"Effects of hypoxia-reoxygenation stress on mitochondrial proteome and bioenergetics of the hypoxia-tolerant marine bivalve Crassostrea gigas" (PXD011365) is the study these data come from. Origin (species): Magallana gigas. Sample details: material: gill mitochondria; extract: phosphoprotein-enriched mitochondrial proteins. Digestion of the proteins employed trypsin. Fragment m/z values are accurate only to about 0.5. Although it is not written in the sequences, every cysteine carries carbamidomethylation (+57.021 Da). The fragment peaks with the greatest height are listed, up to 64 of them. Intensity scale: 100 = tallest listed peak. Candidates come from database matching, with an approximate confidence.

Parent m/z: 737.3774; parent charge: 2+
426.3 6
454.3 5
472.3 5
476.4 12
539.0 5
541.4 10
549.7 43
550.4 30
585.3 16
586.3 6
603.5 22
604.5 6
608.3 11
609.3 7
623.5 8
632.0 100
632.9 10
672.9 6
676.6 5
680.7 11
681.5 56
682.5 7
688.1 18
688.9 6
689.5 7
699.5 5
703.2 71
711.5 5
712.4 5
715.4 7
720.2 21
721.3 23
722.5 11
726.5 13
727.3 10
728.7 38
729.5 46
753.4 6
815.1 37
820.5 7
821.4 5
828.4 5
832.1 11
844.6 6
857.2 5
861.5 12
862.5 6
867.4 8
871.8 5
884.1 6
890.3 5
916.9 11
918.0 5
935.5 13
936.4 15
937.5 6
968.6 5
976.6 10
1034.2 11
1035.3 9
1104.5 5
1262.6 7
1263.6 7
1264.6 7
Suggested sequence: IPDNVDVISESSAK - 99%
PTMs: none
Precursor mass error: +3.0 ppm
Explained intensity: 17%
Observed mass: 1472.740 Da
Order taken from the database: D3-V5, S9-K14
What each peak is:
426.3 6 ?
454.3 5 ?
472.3 5 ?
476.4 12 ?
539.0 5 ?
541.4 10 ?
549.7 43 ?
550.4 30 ?
585.3 16 ?
586.3 6 ?
603.5 22 ?
604.5 6 ?
608.3 11 y6
609.3 7 ?
623.5 8 y12-H2O++
632.0 100 ?
632.9 10 ?
672.9 6 ?
676.6 5 ?
680.7 11 y13++
681.5 56 ?
682.5 7 ?
688.1 18 ?
688.9 6 ?
689.5 7 ?
699.5 5 ?
703.2 71 ?
711.5 5 ?
712.4 5 ?
715.4 7 ?
720.2 21 ?
721.3 23 y7
722.5 11 y7 M+1
726.5 13 ?
727.3 10 ?
728.7 38 p-H2O++
729.5 46 ?
753.4 6 b7
815.1 37 ?
820.5 7 y8
821.4 5 ?
828.4 5 ?
832.1 11 ?
844.6 6 ?
857.2 5 ?
861.5 12 ?
862.5 6 ?
867.4 8 ?
871.8 5 ?
884.1 6 ?
890.3 5 ?
916.9 11 ?
918.0 5 ?
935.5 13 y9
936.4 15 b9-NH3
937.5 6 b9-NH3 M+1
968.6 5 ?
976.6 10 ?
1034.2 11 ?
1035.3 9 ?
1104.5 5 ?
1262.6 7 ?
1263.6 7 y12
1264.6 7 ?